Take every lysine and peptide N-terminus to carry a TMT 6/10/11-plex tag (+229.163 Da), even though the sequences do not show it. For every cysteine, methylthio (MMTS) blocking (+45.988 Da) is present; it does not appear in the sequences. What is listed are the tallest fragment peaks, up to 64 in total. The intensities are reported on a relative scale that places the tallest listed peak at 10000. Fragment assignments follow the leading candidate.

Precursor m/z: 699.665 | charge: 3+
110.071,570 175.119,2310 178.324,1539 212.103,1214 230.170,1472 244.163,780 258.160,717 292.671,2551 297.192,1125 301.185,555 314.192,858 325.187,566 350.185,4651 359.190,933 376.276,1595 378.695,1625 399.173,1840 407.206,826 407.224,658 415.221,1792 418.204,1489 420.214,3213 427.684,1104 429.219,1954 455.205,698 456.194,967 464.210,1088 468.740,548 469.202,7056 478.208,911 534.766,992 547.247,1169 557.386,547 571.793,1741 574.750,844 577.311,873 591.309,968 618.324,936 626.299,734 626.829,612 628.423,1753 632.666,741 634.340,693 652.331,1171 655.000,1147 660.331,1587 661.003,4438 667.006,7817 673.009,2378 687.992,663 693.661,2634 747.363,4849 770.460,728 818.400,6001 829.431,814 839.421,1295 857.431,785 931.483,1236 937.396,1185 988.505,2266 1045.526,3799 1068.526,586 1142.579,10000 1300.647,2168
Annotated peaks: y1 at 175.119 | internal PGG at 212.103 | cleaved tag at 230.170 | b2^2+ at 258.160 | b3-H3PO4^2+ at 292.671 | internal PGGL at 325.187 | b4-H3PO4^2+ at 350.185 | b5-H3PO4^2+ at 378.695 | b4^2+ at 399.173 | y3 at 418.204 | b5^2+ at 427.684 | b6-H3PO4^2+ at 429.219 | b6-H2O^2+ at 469.202 | b6^2+ at 478.208 | b9-H3PO4^2+ at 534.766 | y4 at 547.247 | y11^2+ at 571.793 | b9-H2O^2+ at 574.750 | b10-H3PO4^2+ at 591.309 | b11-H3PO4^2+ at 626.829 | y5 at 660.331 | precursor-H3PO4^3+ at 667.006 | precursor-H2O^3+ at 693.661 | y6 at 747.363 | y7 at 818.400 | b6-H3PO4 at 857.431 | y8 at 931.483 | b6-H2O at 937.396 | y9 at 988.505 | y10 at 1045.526 | b9-H3PO4 at 1068.526 | y11 at 1142.579 | y13 at 1300.647
Best candidate: RES[+79.9663]DGTPGGLASLENER
Certainty: confident, 99%
Cleavages seen: 13 of 16
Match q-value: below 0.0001
Protein: Sorbin and SH3 domain-containing protein 1 (Sorbs1, Q62417)
Order not shown by the fragments: R1-E2, S3-D4, N15-E16

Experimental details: This one is from Mus musculus. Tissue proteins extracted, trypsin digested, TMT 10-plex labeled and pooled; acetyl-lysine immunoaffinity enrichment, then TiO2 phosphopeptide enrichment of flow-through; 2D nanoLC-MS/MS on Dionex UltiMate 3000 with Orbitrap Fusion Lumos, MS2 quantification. Conditions of this sample: strain: C57BL/6J; material: quadriceps muscle; extract: TiO2 phosphopeptide enrichment (acetyl-lysine flow-through); sex: female; mixed groups: young, aged, aged + Corylin, pooled reference. Proteolysis was carried out with trypsin. Acquisition was done on Orbitrap Fusion Lumos.